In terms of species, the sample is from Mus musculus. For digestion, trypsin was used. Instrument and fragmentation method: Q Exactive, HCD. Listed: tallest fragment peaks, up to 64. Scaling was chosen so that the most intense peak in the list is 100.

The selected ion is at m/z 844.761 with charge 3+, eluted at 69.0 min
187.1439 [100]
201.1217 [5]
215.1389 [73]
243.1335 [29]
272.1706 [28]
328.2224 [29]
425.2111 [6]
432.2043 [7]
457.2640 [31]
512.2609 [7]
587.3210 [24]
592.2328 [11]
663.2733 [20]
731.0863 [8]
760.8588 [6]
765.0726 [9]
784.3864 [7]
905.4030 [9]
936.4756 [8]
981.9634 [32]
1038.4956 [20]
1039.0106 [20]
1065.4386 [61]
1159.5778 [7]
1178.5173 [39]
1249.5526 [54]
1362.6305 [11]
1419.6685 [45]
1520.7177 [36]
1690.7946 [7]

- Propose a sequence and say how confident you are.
  TILELGSGAGLTGLAIC[Carbamidomethyl]K[GG]AC[Carbamidomethyl]C[Carbamidomethyl]PR, 99%

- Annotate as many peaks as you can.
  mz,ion
272.1706,y2
432.2043,y3
592.2328,y4
663.2733,y5
905.4030,y6
1065.4386,y7
1178.5173,y8
1249.5526,y9
1362.6305,y10
1419.6685,y11
1520.7177,y12
760.8588,y12 2+
1690.7946,y14
981.9634,y18 2+
1038.4956,y19 2+
1159.5778,y21 2+
215.1389,b2
328.2224,b3
457.2640,b4
187.1439,a2
243.1335,int LE

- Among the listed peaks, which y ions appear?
  y2, y3, y4, y5, y6, y7, y8, y9, y10, y11, y12, y14, y18, y19 and y21.

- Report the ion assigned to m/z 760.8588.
  mz=760.8588; ion=y12 2+; description=the last 12 residues (TGLAICKACCPR), charge 2+

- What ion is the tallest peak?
  What appears at m/z 187.1439 is a2, namely the first 2 residues (TI), charge 1+, minus CO.

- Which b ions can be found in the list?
  b2, b3 and b4.